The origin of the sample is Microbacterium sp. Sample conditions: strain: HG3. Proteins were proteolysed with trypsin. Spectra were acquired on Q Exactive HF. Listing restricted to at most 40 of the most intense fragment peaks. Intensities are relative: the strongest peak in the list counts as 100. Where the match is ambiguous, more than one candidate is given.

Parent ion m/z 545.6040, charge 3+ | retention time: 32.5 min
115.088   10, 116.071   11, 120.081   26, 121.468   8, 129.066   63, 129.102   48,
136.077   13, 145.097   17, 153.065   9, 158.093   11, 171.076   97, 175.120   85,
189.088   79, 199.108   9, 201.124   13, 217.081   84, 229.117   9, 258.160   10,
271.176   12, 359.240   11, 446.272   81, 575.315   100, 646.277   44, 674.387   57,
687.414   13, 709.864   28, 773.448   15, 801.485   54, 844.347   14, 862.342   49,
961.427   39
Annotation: 175.120 [y1 +R], 359.240 [y3 +AL], 446.272 [y4 +S], 575.315 [y5 +E], 674.387 [y6 +V], 773.448 [y7 +V], 709.864 [y13^2], 217.081 [b2 +TD], 646.277 [b6], 862.342 [b8 +TD], 961.427 [b9 +V], 158.093 [y1-17], 271.176 [y2-17], 844.347 [b8-18], 189.088 [a2], 201.124 [VE-28 internal], 229.117 [VE internal]
Top candidate: TDGSERTDVVESALR
Est. probability: 99%
Modified residues: none
Calculated mass: 1633.7907 Da
Bond coverage: 8 of 14
Measured neutral mass: 1633.790 Da
Residues whose order the peaks leave open: T1-D2, G3-R6, T7-D8, A13-L14